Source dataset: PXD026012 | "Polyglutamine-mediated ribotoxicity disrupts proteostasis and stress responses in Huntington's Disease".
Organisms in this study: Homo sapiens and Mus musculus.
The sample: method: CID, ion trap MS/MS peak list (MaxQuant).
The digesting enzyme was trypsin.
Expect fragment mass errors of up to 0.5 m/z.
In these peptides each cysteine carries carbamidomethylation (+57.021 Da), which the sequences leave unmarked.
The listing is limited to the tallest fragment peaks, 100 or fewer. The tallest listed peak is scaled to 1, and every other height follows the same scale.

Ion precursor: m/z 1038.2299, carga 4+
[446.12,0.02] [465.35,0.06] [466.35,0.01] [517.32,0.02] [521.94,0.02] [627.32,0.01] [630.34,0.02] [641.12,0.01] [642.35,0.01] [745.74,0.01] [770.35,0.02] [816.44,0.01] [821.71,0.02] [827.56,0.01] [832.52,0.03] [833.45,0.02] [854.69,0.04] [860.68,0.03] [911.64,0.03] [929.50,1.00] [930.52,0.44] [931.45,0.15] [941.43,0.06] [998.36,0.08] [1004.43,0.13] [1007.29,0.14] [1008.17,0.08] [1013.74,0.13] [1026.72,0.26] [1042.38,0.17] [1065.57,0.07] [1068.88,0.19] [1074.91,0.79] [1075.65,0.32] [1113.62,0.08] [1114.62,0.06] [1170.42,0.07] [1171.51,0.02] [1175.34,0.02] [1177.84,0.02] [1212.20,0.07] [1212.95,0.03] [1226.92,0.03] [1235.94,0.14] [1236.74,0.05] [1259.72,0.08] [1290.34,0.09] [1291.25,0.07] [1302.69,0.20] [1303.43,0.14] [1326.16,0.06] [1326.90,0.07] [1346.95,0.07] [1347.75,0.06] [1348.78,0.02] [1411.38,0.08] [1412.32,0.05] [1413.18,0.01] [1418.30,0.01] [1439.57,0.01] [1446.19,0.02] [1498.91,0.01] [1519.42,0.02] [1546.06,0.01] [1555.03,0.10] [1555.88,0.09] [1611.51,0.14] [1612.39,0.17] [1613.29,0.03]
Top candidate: TEAGAETRS(+79.97)PGKAEAESDALPDDTVIESEALPSDIAAEAR
Assignment confidence: 50%
Other candidates: TEAGAETRSPGKAEAES(+79.97)DALPDDTVIESEALPSDIAAEAR (10%)
Positional isomers that this scan does not fully resolve.
Neutral mass: 4148.890 Da
Assignments for the first candidate: 446.12 y(4); 517.32 y(5); 630.34 y(6); 832.52 y(8); 929.50 y(9); 465.35 y(9)^2; 1042.38 y(10); 521.94 y(10)^2; 1113.62 y(11); 816.44 b(8); 1026.72 b(20)^2; 1074.91 b(21)^2; 1290.34 b(25)^2; 1346.95 b(26)^2; 1411.38 b(27)^2; 1555.03 b(30)^2; 1611.51 b(31)^2; 1235.94 b(36)^3; 1302.69 b(38)^3; 1007.29 b(29)-18^3; 1004.43 b(30)-98^3; 1013.74 p-98^4; 930.52 y(9) isotope; 1114.62 y(11) isotope